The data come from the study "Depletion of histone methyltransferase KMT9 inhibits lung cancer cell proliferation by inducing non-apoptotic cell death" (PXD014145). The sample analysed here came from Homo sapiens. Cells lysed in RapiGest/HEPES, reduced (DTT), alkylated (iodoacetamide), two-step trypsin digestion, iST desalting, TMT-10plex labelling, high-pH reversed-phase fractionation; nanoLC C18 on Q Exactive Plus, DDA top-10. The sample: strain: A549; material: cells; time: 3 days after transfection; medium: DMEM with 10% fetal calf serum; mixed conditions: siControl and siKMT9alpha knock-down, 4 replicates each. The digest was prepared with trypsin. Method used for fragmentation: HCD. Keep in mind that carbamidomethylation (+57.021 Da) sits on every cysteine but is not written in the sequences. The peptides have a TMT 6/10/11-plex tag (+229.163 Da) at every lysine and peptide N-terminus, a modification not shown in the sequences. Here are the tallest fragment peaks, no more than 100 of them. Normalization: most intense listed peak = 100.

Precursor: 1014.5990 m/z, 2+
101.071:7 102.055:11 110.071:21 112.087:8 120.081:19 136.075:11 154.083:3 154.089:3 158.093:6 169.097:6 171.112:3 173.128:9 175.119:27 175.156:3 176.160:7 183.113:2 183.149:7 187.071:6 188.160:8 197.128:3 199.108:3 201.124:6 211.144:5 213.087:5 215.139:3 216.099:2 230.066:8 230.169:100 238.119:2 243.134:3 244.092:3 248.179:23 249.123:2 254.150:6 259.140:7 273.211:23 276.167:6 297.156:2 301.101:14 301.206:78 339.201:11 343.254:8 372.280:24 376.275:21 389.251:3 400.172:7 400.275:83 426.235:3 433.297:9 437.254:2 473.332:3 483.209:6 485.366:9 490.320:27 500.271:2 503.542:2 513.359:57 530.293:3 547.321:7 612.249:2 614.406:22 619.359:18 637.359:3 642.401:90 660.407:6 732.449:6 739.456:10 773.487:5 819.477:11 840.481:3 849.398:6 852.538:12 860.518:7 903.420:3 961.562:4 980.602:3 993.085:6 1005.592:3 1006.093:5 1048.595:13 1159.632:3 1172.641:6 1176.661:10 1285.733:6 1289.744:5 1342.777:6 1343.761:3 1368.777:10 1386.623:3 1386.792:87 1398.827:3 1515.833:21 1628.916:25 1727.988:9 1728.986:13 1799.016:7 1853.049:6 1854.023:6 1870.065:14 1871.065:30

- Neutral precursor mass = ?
  The calculation (m/z − 1.00728) × 2 returns 2027.183 Da.

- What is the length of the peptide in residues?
  17 amino acid residues.

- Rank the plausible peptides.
  AVLEPIQSTSLIGTLTR
Assignment confidence: high

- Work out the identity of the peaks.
    101.071 imm Q
  102.055 imm E
  112.087 imm R-17
  158.093 y1-17
  171.112 int IG
  173.128 int SL-28
  175.119 y1
  183.113 int SL-18
  183.149 int PI-28
  197.128 int TL-18
  201.124 int SL
  211.144 int PI
  215.139 int TL
  216.099 int QS
  230.169 intact tag
  243.134 int LE
  259.140 y2-17
  273.211 a1
  276.167 y2
  301.206 b1
  339.201 int PIQ
  372.280 a2
  389.251 y3
  400.275 b2
  426.235 int PIQS
  485.366 a3
  513.359 b3
  530.293 y5-17
  547.321 y5
  614.406 a4
  642.401 b4
  660.407 y6
  739.456 b5
  773.487 y7
  852.538 b6
  860.518 y8
  961.562 y9
  980.602 b7
  1005.592 prec-18^2
  1006.093 prec-17^2
  1048.595 y10
  1159.632 y11-17
  1176.661 y11
  1289.744 y12
  1368.777 b11
  1386.792 y13
  1515.833 y14
  1628.916 y15
  1727.988 y16
  1728.986 y16 13C